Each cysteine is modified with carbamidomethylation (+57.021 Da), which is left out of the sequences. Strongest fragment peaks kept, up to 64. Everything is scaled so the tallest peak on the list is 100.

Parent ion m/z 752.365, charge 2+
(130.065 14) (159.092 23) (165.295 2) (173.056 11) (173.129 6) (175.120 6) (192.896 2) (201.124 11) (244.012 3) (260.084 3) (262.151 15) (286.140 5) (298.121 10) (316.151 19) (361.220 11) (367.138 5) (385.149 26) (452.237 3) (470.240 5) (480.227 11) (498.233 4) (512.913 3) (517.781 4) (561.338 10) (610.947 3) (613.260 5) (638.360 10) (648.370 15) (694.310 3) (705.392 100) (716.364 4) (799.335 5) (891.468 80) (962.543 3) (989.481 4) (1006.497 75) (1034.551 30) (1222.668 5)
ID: [Gln->pyro-Glu]-QWSLDWGSSLVSR
Reliability: almost certain
Modified residues: cyclisation to pyroglutamate on the N-terminus; Formula: C68H98N18O21; Bonds covered: 10 of 12; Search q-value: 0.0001; Order not fixed by the main ion series: Q1-W2, S9-L10
Assignments: 175.120 (y1), 262.151 (y2), 361.220 (y3), 561.338 (y5), 648.370 (y6), 705.392 (y7), 891.468 (y8), 1006.497 (y9), 298.121 (b2), 385.149 (b3), 498.233 (b4), 613.260 (b5), 799.335 (b6), 989.481 (y9-NH3), 367.138 (b3-H2O), 480.227 (b4-H2O), 470.240 (a4), 173.129 (int SL-CO), 201.124 (int SL), 316.151 (int SLD), 159.092 (imm(W))

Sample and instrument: Organisms in this study: Spodoptera frugiperda and Trichoplusia ni. Recorded for this sample: strain: High Five; material: cells; extract: tryptic peptides, high pH reversed-phase prefractionated; method: MaxQuant Andromeda peak list, HCD FTMS. The peptides result from digestion with trypsin. The peak lists were processed by MaxQuant, which moves fragments of known charge to their 1+ m/z.